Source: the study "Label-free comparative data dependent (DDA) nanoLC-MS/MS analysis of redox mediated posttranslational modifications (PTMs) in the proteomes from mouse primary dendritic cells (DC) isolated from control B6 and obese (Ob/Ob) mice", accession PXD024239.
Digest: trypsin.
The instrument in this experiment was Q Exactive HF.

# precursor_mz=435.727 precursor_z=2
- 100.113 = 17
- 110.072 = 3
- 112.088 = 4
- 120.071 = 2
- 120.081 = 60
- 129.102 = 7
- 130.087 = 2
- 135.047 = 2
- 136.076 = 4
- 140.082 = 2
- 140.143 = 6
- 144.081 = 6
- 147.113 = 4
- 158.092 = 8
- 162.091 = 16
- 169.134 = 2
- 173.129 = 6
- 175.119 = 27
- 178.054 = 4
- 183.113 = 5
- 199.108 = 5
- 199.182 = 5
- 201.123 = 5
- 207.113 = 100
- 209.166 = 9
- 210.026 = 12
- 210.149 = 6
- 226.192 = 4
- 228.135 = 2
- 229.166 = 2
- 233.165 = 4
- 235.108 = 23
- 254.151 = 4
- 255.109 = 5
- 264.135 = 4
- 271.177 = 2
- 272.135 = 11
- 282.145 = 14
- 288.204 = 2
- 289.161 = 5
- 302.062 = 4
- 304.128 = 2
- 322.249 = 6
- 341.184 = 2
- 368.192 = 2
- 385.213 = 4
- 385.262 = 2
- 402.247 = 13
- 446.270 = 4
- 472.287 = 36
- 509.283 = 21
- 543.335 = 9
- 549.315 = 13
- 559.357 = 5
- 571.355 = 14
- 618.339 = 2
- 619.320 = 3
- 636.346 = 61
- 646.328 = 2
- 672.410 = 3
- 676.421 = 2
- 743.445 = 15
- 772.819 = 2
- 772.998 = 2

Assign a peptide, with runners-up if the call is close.
SFSFLNR (0.99)

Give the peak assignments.
immonium R-NH3	112.088
immonium F	120.081
y1-NH3	158.092
y1	175.119
a2	207.113
int LN	228.135
b2	235.108
y2-NH3	272.135
y2	289.161
b3-H2O	304.128
y3	402.247
y4	549.315
y5-H2O	618.339
y5-NH3	619.320
y5	636.346

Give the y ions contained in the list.
y1, y2, y3, y4 and y5.

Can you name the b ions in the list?
b2.

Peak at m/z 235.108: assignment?
The peak at m/z 235.108 belongs to b2, i.e. the first 2 residues (SF), charge 1+.

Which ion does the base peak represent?
m/z 207.113 is a2: the first 2 residues (SF), charge 1+, minus CO.